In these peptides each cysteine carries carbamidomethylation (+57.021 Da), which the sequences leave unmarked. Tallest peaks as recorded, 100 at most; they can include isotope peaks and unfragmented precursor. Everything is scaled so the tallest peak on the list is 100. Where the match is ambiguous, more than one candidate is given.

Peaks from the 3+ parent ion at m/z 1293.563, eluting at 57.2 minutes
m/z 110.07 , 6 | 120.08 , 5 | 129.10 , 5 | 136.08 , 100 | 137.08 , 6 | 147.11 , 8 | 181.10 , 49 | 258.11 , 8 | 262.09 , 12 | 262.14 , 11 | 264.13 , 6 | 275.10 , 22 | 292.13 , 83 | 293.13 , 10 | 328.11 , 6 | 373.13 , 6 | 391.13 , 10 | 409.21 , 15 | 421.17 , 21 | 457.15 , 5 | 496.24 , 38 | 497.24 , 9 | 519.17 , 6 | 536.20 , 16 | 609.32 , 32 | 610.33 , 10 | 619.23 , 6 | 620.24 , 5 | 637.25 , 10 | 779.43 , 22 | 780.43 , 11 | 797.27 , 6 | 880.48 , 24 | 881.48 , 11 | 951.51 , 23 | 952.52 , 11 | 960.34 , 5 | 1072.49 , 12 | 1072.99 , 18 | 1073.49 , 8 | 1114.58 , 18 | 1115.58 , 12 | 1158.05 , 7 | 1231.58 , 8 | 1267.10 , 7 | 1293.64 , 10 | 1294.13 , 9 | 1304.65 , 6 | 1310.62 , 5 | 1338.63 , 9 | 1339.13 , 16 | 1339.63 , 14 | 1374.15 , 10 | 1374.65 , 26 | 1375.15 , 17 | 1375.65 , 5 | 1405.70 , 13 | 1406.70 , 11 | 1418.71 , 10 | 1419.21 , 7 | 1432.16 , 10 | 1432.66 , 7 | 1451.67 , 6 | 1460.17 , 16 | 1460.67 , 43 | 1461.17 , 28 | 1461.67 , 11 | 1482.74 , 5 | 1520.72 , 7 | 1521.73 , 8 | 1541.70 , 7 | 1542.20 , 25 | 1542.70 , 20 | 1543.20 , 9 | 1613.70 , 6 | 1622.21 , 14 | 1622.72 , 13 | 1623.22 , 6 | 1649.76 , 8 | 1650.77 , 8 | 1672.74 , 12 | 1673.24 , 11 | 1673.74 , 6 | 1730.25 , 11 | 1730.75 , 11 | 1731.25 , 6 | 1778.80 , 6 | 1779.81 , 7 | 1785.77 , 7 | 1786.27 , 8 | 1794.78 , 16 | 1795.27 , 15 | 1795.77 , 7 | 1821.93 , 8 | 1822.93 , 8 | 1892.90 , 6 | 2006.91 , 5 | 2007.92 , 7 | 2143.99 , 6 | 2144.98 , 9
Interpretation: YQEDTCYGDAGSAFAVHDLEEDTW(+3.99)YATGILSFDK
Match confidence: 90%
Not ruled out: none
PTMs: oxidation to kynurenine on W24; Backbone bonds with an ion: 24 of 33; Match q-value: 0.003
Fragment annotation:
147.11: y1
262.14: y2
409.21: y3
496.24: y4
609.32: y5
779.43: y7
880.48: y8
951.51: y9
1114.58: y10
1304.65: y11
1405.70: y12
1520.72: y13
1649.76: y14
1778.80: y15
2006.91: y17
2143.99: y18
1072.49: y18²⁺
1338.63: y24²⁺
1374.15: y25²⁺
1460.17: y27²⁺
1541.70: y28²⁺
292.13: b2
421.17: b3
536.20: b4
637.25: b5
797.27: b6
960.34: b7
129.10: y1-H2O
1785.77: y32-NH3²⁺
275.10: b2-NH3
519.17: b4-NH3
619.23: b5-H2O
264.13: a2
258.11: int QE
262.09: int TC
373.13: int QED
110.07: immonium H
120.08: immonium F
136.08: immonium Y
137.08: immonium Y M+1
293.13: b2 M+1
497.24: y4 M+1
610.33: y5 M+1
780.43: y7 M+1
881.48: y8 M+1
952.52: y9 M+1
1072.99: y18²⁺ M+1
1073.49: y18²⁺ M+2
1115.58: y10 M+1
1339.13: y24²⁺ M+1
1339.63: y24²⁺ M+2
1374.65: y25²⁺ M+1
1375.15: y25²⁺ M+2
1375.65: y25²⁺ M+3
1406.70: y12 M+1
1460.67: y27²⁺ M+1
1461.17: y27²⁺ M+2
1461.67: y27²⁺ M+3
1521.73: y13 M+1
1542.20: y28²⁺ M+1
1542.70: y28²⁺ M+2
1543.20: y28²⁺ M+3
1650.77: y14 M+1
1779.81: y15 M+1
1786.27: y32-NH3²⁺ M+1
2007.92: y17 M+1
2144.98: y18 M+1

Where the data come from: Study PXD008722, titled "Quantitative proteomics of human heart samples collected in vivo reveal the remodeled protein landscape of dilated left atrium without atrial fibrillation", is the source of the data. Sample species: Homo sapiens. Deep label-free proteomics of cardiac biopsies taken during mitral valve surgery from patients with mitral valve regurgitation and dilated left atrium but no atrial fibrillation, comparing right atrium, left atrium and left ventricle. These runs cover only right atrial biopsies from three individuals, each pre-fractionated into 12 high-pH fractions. Recorded for this sample: material: right atrium biopsy; clinical group: mitral valve regurgitation; fraction: 3. Protease: trypsin. Instrument: Q Exactive; fragmentation: HCD.